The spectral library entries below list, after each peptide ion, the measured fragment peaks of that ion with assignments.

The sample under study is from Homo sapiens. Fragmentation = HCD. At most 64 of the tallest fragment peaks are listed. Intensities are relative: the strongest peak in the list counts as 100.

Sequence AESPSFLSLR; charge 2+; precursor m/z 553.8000
120.0816 10 imm F
129.1032 8
136.0764 7
155.0822 16
157.0978 22 internal-SP-CO
167.0824 5 internal-SP-H2O
173.0928 57 a2
175.1197 18 y1
185.0928 27 internal-SP
199.0722 4 internal-ES-H2O
199.1814 3
201.0878 78 b2
207.1138 8 internal-SF-CO
213.1606 3
217.0826 3 internal-ES
228.1351 3
233.1664 4 internal-FL-CO
235.1083 5 internal-SF
254.1149 11 internal-SPS-H2O
255.0991 5
261.1619 3 internal-FL
270.1084 6 b3-H2O
272.1248 4 internal-SPS
288.1206 16 b3
288.2043 4 y2
314.1519 5 internal-PSF-H2O
332.1623 4 internal-PSF
352.7099 4 y6-H2O(2+)
358.2124 3 y3-NH3
360.2001 6
375.2368 34 y3
401.1848 3
410.2413 66 y7(2+)
419.1937 3 internal-SPSF
440.2147 3
444.7521 35 y8-H2O(2+)
453.7575 20 y8(2+)
454.9750 4
473.2861 4
488.3213 41 y4
496.7563 3
499.2895 12
523.2726 3
568.3949 4
592.3254 3
632.3604 3
635.3907 48 y5
704.4113 8 y6-H2O
721.3650 4
722.4227 73 y6
726.2828 4
732.4100 7
801.4663 4 y7-H2O
802.4563 4 y7-NH3
819.4752 100 y7
825.4592 3
834.4564 5
848.4445 3
879.4146 6
888.5016 4 y8-H2O
889.3337 5
889.4927 3
906.5081 85 y8
1017.5443 3 y9-H2O
Certainty: very strong, 99%